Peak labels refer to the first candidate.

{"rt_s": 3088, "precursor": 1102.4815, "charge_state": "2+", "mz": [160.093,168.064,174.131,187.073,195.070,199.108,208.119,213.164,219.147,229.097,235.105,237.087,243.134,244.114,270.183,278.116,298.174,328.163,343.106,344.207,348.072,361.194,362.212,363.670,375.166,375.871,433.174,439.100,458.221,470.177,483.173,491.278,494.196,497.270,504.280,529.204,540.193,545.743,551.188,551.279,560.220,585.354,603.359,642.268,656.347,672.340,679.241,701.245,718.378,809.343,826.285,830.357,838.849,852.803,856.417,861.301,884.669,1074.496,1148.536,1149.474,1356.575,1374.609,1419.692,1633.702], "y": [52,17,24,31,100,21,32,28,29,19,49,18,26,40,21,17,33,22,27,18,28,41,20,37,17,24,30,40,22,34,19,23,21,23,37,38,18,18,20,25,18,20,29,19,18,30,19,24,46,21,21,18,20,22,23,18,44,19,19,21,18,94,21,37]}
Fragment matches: 504.28 y4 | 718.38 y6 | 1374.61 y12 | 361.19 b3 | 219.15 a2
Suggested sequence: VFNNPEEPEGEDEDVSLER
Confidence in the match: 0.60
Alternatives: none close

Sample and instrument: Source organism: Rattus norvegicus. Conditions of this sample: strain: Sprague-Dawley; material: liver tissue. Digestion of the proteins employed trypsin. Instrument = impact II.